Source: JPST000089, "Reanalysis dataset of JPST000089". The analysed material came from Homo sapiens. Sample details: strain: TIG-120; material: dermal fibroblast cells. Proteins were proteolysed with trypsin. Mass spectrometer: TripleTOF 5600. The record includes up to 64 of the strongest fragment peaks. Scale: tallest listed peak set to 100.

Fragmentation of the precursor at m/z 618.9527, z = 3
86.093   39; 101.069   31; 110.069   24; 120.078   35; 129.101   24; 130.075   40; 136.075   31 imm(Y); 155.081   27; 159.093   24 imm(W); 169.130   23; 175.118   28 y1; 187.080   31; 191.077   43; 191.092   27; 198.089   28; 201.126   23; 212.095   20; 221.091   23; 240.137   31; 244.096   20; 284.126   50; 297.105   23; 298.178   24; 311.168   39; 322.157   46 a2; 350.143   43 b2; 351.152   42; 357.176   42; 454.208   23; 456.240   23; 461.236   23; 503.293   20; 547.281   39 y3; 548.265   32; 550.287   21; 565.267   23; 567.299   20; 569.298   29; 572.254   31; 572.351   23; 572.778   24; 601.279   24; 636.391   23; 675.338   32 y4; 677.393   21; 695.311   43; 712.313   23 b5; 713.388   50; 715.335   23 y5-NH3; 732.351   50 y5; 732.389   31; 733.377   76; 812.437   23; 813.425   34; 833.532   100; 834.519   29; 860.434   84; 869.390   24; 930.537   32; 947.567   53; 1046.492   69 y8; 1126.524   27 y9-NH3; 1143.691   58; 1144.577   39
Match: YWFSQPGEQGQWWR
Match probability: 99%
Chemical formula: C89H111N23O22 | Calculated mass: 1853.8274 Da | Matched intensity: 20% | Backbone bonds with an ion: 7 of 13 | From protein: Lipase maturation factor 2 (LMF2, Q9BU23) | Protein positions: 564-577 | Organism: Homo sapiens